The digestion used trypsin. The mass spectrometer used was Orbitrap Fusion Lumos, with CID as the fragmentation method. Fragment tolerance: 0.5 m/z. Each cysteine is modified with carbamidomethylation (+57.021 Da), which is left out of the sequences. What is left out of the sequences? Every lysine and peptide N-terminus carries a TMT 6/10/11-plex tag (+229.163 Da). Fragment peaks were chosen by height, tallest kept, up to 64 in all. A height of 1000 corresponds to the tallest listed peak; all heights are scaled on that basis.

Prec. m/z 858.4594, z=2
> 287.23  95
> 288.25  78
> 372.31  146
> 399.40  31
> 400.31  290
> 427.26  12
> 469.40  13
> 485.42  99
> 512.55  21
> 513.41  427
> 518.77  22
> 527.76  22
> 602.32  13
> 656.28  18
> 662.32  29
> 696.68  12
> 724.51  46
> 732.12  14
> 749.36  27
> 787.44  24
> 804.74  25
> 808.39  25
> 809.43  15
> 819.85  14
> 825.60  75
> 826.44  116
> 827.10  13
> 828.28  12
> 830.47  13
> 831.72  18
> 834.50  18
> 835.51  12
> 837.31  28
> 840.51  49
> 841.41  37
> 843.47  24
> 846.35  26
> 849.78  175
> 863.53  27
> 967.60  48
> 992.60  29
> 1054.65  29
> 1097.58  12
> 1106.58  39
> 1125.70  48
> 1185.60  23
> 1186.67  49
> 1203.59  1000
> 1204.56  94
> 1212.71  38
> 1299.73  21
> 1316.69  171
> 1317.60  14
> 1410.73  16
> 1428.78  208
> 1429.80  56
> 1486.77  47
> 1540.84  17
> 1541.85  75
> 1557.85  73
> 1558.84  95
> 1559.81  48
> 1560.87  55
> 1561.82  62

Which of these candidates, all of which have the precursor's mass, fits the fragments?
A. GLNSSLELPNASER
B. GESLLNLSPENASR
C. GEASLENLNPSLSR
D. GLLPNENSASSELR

Answer: D
Looking at matched b and y ions, we get 5 for A, 4 for B, 3 for C and 20 for D.

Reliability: 99%
Fragment annotation: b1+ at 287.23; y2+ at 288.25; a2+ at 372.31; y3-H2O+ at 399.40; b2+ at 400.31; a3+ at 485.42; b3+ at 513.41; y6+ at 662.32; b5+ at 724.51; y7+ at 749.36; a6+ at 825.60; y8-NH3+ at 846.35; prec-H2O++ at 849.78; y8+ at 863.53; b7+ at 967.60; y9+ at 992.60; b8+ at 1054.65; y10+ at 1106.58; b9+ at 1125.70; y11-H2O+ at 1185.60; y11-NH3+ at 1186.67; y11+ at 1203.59; y11+ isotope at 1204.56; b10+ at 1212.71; b11+ at 1299.73; y12+ at 1316.69; y12+ isotope at 1317.60; b12-H2O+ at 1410.73; b12+ at 1428.78; b13+ at 1541.85